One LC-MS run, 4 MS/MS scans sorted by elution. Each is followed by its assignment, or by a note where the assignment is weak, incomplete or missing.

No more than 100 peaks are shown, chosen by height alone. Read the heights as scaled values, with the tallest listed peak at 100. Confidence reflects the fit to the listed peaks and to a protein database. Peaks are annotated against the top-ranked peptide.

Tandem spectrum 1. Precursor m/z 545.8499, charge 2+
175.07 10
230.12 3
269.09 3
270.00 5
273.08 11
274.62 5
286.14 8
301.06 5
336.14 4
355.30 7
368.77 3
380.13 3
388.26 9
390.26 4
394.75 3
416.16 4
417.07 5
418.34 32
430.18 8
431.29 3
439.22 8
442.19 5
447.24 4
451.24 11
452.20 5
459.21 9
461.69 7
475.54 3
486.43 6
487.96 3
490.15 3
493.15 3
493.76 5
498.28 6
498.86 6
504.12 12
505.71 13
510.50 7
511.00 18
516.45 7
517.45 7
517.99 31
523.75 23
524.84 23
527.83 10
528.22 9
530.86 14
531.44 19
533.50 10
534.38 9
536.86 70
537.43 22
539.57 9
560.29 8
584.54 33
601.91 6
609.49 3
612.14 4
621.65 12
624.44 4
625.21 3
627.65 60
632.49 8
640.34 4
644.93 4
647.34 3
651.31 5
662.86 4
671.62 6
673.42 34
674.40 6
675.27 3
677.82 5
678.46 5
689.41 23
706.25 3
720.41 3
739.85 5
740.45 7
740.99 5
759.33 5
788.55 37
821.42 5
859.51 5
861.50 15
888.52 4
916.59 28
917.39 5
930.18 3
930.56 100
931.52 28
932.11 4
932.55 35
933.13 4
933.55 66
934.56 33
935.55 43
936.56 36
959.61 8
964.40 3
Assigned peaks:
ion	m/z
y1	175.07
y2-NH3	286.14
a1	390.26
b1	418.34
y4	459.21
b2	531.44
p-H2O 2+	536.86
y5	560.29
b3	632.49
y6	673.42
y6 isotope	674.40
b4	689.41
b5	788.55
b6	916.59
b6 isotope	917.39
Top hit: [+304.2071]-ILTGVQR (probable)
Mods: a TMTpro tag on the N-terminus | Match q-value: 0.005 | Species: Streptomyces formicae | Residues the ladder does not order: none

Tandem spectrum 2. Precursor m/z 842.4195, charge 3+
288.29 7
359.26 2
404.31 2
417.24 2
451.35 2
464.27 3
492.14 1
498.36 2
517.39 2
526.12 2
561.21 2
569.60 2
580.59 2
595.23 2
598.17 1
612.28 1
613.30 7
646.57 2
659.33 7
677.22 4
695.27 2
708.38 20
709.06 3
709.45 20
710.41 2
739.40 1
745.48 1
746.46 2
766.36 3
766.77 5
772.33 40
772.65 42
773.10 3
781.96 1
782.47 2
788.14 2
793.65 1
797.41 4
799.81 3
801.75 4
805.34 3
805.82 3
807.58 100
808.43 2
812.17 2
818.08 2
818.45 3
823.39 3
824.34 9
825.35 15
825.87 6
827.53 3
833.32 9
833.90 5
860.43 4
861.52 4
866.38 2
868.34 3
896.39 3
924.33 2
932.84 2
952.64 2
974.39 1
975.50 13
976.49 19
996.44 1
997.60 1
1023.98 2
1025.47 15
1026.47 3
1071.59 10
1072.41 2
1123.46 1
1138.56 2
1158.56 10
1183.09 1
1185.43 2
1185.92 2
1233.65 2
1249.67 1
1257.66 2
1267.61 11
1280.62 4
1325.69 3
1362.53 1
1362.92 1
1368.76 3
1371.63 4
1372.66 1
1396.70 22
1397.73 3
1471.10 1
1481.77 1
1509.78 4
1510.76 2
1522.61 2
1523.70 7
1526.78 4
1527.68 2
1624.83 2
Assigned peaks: nothing assigned
Top hit: unidentified

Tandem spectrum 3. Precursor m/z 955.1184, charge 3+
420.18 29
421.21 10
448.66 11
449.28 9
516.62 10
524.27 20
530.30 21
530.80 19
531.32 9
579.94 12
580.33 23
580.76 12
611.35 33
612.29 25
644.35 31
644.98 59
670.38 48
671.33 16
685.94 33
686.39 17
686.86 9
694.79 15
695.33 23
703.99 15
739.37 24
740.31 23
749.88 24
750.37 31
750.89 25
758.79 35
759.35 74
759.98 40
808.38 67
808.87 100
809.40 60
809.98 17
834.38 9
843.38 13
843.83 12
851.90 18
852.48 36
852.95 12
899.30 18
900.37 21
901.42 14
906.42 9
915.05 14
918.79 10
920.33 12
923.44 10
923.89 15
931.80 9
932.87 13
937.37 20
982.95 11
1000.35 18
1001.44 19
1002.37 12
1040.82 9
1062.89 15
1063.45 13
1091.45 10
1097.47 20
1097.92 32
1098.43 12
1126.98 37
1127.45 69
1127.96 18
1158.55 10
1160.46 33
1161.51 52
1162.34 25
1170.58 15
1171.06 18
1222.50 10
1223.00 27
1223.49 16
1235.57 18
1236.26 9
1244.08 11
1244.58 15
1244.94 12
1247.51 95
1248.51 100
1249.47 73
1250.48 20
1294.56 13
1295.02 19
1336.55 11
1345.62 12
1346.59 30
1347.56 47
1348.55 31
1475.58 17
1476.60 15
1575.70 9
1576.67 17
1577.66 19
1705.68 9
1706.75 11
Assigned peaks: nothing assigned
Top hit: unidentified

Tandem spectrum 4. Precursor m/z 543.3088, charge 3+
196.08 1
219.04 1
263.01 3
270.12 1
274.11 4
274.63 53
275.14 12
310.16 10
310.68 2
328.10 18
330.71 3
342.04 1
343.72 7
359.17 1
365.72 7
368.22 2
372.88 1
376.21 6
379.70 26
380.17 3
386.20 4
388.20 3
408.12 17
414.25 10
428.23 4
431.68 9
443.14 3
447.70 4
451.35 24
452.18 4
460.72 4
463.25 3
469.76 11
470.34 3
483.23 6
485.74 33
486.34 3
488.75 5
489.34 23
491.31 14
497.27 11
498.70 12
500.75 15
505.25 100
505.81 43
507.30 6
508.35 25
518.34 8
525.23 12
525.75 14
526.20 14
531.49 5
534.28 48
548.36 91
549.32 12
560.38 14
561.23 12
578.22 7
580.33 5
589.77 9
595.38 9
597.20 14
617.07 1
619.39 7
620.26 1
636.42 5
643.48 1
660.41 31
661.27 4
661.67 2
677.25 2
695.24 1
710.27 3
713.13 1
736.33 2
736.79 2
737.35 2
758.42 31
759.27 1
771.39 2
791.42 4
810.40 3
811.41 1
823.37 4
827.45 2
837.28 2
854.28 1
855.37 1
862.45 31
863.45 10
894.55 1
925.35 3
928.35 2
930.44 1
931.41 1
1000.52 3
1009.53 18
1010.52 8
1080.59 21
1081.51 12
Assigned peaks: nothing assigned
Top hit: no reliable match

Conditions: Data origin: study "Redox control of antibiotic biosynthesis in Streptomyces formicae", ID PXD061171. Sample species: Streptomyces formicae. Cleavage enzyme: trypsin. For these measurements the instrument was Orbitrap Eclipse and fragmentation was done by CID. Fragment m/z values are accurate only to about 0.5.